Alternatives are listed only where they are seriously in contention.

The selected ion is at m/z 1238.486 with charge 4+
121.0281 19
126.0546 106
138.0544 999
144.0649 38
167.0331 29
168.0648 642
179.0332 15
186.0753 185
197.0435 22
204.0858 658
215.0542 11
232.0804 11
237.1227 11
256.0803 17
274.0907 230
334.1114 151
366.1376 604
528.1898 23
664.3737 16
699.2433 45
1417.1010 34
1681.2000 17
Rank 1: no peptide assigned

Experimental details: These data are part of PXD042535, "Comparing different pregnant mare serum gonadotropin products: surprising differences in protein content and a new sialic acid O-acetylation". Species: Equus caballus. Sample details: material: pregnant mare serum gonadotropin product; product: company B. The proteins underwent trypsin digestion. Measured on Q Exactive.